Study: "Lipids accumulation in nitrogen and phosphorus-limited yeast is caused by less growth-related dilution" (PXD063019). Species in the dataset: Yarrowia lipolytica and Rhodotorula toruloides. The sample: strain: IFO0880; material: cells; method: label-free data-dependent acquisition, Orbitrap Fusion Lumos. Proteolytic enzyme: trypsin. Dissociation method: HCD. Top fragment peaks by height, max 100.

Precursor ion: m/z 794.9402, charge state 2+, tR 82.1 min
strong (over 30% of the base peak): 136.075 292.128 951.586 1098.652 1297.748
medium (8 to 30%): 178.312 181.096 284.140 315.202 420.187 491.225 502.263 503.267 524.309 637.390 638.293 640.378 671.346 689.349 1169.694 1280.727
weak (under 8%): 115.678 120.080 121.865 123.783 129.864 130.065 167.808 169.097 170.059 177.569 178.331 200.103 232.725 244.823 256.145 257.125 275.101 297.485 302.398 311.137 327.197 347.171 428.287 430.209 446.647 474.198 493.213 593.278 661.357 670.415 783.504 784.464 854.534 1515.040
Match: YQQAFPALLEIPAK
Confidence: high
PTMs: none; Formula: C76H117N17O20; Theoretical neutral mass: 1587.8661 Da; Precursor error: -0.1 ppm; Matched intensity: 70%; Bond coverage: 9 of 13; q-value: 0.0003; Neutral mass: 1587.866 Da; Order not fixed by the main ion series: Y1-Q2, L9-E10, P12-K14
Peak labels: 120.080 [F immonium]; 136.075 [Y immonium]; 169.097 [int PA]; 200.103 [int QA]; 257.125 [int QQ]; 275.101 [b2-NH3]; 292.128 [b2]; 315.202 [y3]; 347.171 [int QAF]; 420.187 [b3]; 428.287 [y4]; 474.198 [b4-NH3]; 491.225 [b4]; 524.309 [int PALLE]; 637.390 [int PALLEI]; 638.293 [b5]; 640.378 [y12-H2O++]; 670.415 [y6]; 783.504 [y7]; 854.534 [y8]; 951.586 [y9]; 1098.652 [y10]; 1169.694 [y11]; 1280.727 [y12-NH3]; 1297.748 [y12]